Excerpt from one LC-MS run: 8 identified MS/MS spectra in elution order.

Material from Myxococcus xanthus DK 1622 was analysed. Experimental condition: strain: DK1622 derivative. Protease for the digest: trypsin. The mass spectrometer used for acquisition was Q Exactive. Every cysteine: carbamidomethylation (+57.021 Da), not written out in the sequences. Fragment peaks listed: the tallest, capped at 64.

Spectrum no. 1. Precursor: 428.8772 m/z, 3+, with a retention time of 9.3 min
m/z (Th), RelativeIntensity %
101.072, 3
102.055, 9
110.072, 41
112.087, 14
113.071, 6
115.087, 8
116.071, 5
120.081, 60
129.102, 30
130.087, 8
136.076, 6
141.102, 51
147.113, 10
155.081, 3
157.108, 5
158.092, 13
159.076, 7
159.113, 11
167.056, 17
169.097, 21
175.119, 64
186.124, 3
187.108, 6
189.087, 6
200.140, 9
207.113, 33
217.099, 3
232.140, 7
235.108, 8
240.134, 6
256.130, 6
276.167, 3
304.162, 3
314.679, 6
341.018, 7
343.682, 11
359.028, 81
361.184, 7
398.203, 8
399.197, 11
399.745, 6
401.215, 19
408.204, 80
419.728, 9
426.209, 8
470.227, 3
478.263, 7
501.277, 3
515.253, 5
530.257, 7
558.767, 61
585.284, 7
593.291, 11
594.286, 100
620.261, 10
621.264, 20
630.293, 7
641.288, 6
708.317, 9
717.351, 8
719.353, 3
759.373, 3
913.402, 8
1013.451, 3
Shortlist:
  PASVDEREPER, 90%
Peak identities: 102.055 is imm(E), 112.087 is imm(R-NH3), 141.102 is a(2), 157.108 is y(1)-H2O, 158.092 is y(1)-NH3, 159.076 is int. AS, 159.113 is int. SV-CO, 169.097 is b(2), 175.119 is y(1), 187.108 is int. SV, 256.130 is b(3), 304.162 is y(2), 343.682 is y(5)++, 399.197 is y(6)-H2O++, 401.215 is y(3), 408.204 is y(6)++, 470.227 is b(5), 515.253 is y(8)++, 530.257 is y(4), 558.767 is y(9)++, 585.284 is y(10)-H2O++, 594.286 is y(10)++, 913.402 is y(7)-NH3

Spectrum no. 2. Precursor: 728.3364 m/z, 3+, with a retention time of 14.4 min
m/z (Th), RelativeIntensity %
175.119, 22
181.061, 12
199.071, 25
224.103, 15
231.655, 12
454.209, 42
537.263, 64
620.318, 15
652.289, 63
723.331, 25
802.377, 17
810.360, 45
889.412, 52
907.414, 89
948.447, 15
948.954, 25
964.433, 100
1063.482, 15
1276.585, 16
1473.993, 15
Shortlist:
  ESAPAQHVSPSQGPSADSSSTR, 90%
Peak identities: 175.119 is y(1), 199.071 is b(2)-H2O, 537.263 is y(5), 620.318 is int. PAQHVS, 652.289 is y(6), 723.331 is y(7), 802.377 is b(8)-H2O, 810.360 is y(8), 889.412 is b(9)-H2O, 948.447 is y(19)++, 948.954 is y(19)++ M+1, 964.433 is y(10), 1276.585 is b(13)

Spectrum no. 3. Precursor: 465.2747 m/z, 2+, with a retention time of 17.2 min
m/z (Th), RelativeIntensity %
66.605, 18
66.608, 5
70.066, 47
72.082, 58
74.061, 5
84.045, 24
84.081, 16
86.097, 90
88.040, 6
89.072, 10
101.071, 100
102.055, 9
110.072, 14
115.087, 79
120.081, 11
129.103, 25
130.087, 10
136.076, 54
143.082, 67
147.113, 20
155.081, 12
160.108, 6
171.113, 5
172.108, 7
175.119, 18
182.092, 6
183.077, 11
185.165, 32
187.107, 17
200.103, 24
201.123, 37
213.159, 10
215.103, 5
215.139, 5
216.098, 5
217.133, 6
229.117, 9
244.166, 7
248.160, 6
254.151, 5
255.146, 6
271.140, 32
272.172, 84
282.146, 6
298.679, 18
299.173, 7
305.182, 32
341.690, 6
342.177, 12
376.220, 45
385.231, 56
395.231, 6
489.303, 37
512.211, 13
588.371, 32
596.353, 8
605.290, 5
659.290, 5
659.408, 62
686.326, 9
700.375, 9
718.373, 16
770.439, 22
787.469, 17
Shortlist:
  AAQAVLAGTK, 99%
Peak identities: 72.082 is imm(V), 74.061 is imm(T), 84.045 is imm(Q-NH3), 84.081 is imm(K-NH3), 86.097 is imm(L/I), 101.071 is imm(Q), 115.087 is a(2), 129.103 is y(1)-H2O, 130.087 is y(1)-NH3, 143.082 is b(2), 147.113 is y(1), 171.113 is int. AV, 172.108 is int. AQ-CO, 185.165 is int. VL-CO, 200.103 is int. AQ, 213.159 is int. VL, 248.160 is y(2), 271.140 is b(3), 299.173 is int. QAV, 305.182 is y(3), 342.177 is b(4), 376.220 is y(4), 385.231 is y(8)-H2O++, 489.303 is y(5), 588.371 is y(6), 659.408 is y(7), 770.439 is y(8)-NH3, 787.469 is y(8)

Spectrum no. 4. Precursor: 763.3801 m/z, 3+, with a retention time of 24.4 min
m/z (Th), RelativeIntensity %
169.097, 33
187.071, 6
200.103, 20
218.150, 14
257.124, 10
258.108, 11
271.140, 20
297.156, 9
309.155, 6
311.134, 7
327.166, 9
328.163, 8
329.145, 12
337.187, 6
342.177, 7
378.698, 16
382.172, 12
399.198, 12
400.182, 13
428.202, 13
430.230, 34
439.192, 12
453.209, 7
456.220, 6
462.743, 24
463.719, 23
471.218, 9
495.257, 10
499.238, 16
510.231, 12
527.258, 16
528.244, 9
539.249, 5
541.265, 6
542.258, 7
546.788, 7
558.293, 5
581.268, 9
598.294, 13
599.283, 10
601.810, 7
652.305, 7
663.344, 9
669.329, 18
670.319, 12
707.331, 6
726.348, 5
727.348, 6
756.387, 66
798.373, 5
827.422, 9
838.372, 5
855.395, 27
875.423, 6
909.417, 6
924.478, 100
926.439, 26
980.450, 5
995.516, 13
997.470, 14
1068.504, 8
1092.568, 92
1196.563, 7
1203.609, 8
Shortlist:
  AAQQGAAAGEAAAQPAPAPTQPDAK, 99%
Peak identities: 169.097 is int. PA, 187.071 is int. GE, 200.103 is int. AQ, 218.150 is y(2), 257.124 is int. QQ, 258.108 is int. AGE, 271.140 is b(3), 297.156 is int. AQP, 309.155 is int. PTQ-H2O, 327.166 is int. PTQ, 328.163 is int. AQQ, 329.145 is int. AAGE, 337.187 is int. PAPA, 342.177 is int. AAAQ, 378.698 is y(7)++, 382.172 is b(4)-NH3, 399.198 is b(4), 430.230 is y(4), 439.192 is b(5)-NH3, 456.220 is b(5), 462.743 is y(9)++, 495.257 is int. PAPTQ, 510.231 is b(6)-NH3, 527.258 is b(6), 539.249 is int. PTQPD, 541.265 is y(5)-NH3, 546.788 is y(11)++, 558.293 is y(5), 581.268 is b(7)-NH3, 598.294 is b(7), 601.810 is y(12)-H2O++, 652.305 is b(8)-NH3, 669.329 is b(8), 726.348 is b(9), 756.387 is y(7), 827.422 is y(8), 838.372 is b(10)-NH3, 855.395 is b(10), 924.478 is y(9), 926.439 is b(11), 980.450 is b(12)-NH3, 995.516 is y(10), 997.470 is b(12), 1068.504 is b(13), 1092.568 is y(11), 1196.563 is b(14), 1203.609 is y(12)-NH3

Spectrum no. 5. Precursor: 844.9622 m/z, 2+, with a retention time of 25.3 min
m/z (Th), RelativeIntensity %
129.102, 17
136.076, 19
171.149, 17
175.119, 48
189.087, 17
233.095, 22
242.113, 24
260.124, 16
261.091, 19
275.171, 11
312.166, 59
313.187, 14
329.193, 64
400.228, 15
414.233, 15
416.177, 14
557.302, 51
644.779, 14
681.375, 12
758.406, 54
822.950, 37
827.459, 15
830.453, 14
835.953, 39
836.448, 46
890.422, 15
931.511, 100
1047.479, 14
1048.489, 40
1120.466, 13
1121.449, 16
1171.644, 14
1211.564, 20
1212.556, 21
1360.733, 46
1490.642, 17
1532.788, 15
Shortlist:
  STALQTRPPSHLAPGR, 90%
Peak identities: 175.119 is y(1), 189.087 is b(2), 242.113 is b(3)-H2O, 260.124 is b(3), 312.166 is y(3)-NH3, 313.187 is int. ALQ, 329.193 is y(3), 400.228 is y(4), 414.233 is int. TALQ, 835.953 is prec-H2O++, 836.448 is prec-NH3++, 931.511 is y(9), 1360.733 is b(13)

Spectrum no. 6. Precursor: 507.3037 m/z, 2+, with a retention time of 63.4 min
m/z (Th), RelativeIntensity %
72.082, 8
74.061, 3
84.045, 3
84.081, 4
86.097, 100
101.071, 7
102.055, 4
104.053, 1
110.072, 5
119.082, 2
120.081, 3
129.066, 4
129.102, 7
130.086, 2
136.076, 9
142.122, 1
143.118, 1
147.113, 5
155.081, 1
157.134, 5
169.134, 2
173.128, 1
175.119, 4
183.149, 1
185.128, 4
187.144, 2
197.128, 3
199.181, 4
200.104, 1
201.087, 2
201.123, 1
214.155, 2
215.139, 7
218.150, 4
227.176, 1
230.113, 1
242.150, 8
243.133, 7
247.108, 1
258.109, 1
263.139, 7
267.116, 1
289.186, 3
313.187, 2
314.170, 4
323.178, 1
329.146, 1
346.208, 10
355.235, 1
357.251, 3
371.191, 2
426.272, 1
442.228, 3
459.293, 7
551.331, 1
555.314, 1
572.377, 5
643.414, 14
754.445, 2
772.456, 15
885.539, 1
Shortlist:
  GAIEALIGAAK, 99%
Peak identities: 84.045 is imm(E-H2O), 84.081 is imm(K-NH3), 86.097 is imm(L/I), 101.071 is a(2), 102.055 is imm(E), 129.066 is b(2), 129.102 is y(1)-H2O, 130.086 is y(1)-NH3, 147.113 is y(1), 157.134 is int. AI-CO, 185.128 is int. AI, 199.181 is int. LI-CO, 200.104 is int. GAA, 201.087 is int. EA, 201.123 is y(2)-NH3, 214.155 is a(3), 215.139 is int. IE-CO, 218.150 is y(2), 227.176 is int. LI, 242.150 is b(3), 243.133 is int. IE, 289.186 is y(3), 313.187 is int. IGAA, 314.170 is int. AIE, 346.208 is y(4), 355.235 is int. ALIG, 371.191 is b(4), 442.228 is b(5), 459.293 is y(5), 555.314 is b(6), 572.377 is y(6), 643.414 is y(7), 754.445 is y(8)-H2O, 772.456 is y(8), 885.539 is y(9)

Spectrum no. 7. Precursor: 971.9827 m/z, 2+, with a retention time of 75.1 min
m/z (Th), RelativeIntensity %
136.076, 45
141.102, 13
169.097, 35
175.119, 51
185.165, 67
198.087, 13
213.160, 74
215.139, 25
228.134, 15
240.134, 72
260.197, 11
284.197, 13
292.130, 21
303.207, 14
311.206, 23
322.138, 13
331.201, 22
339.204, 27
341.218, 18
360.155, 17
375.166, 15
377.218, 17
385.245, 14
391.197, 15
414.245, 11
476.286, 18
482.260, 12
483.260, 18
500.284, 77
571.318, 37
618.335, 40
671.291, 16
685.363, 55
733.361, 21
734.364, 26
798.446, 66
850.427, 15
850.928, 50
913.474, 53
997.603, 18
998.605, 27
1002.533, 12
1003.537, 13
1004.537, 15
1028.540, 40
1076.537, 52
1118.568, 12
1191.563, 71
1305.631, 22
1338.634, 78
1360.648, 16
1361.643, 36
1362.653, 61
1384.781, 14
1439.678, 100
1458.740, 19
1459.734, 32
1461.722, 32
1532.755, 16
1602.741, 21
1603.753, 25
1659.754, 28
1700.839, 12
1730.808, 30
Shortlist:
  VLAGYTFDYDINAPVER, 99%
Peak identities: 136.076 is imm(Y), 141.102 is int. AP-CO, 169.097 is int. AP, 175.119 is y(1), 185.165 is a(2), 213.160 is b(2), 228.134 is int. IN, 284.197 is b(3), 292.130 is int. AGY, 322.138 is int. GYT, 341.218 is b(4), 483.260 is y(4)-NH3, 500.284 is y(4), 571.318 is y(5), 685.363 is y(6), 798.446 is y(7), 913.474 is y(8), 1076.537 is y(9), 1191.563 is y(10), 1338.634 is y(11), 1439.678 is y(12), 1602.741 is y(13), 1603.753 is y(13) M+1, 1659.754 is y(14), 1730.808 is y(15)

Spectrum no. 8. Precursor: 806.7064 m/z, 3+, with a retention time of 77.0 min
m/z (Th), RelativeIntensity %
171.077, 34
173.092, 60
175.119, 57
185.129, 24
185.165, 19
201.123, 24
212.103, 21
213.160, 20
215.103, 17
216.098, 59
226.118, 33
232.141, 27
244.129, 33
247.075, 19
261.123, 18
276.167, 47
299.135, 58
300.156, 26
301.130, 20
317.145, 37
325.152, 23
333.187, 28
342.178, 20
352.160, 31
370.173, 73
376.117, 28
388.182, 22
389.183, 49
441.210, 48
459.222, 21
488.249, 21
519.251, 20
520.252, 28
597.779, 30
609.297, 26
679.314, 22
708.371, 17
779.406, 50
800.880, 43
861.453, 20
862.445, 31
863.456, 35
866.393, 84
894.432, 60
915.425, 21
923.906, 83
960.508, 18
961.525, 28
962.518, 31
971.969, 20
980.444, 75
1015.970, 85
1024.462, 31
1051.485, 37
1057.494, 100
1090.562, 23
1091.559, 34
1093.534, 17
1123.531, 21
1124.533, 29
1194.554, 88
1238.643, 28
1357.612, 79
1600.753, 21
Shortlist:
  SGATAALDMGSVYHYDAVFESAR, 99%
Peak identities: 173.092 is int. AT, 175.119 is y(1), 185.129 is int. AL, 216.098 is b(3), 226.118 is int. ATA-H2O, 244.129 is int. ATA, 247.075 is int. DM, 299.135 is b(4)-H2O, 300.156 is int. ALD, 301.130 is int. YH, 317.145 is b(4), 333.187 is y(3), 370.173 is b(5)-H2O, 388.182 is b(5), 441.210 is b(6)-H2O, 459.222 is b(6), 520.252 is y(9)-H2O++, 597.779 is y(10)++, 609.297 is y(5), 679.314 is y(11)++, 708.371 is y(6), 779.406 is y(7), 800.880 is y(14)++, 866.393 is y(15)++, 894.432 is y(8), 923.906 is y(16)++, 980.444 is y(17)++, 1015.970 is y(18)++, 1051.485 is y(19)++, 1057.494 is y(9), 1194.554 is y(10), 1357.612 is y(11), 1600.753 is y(14)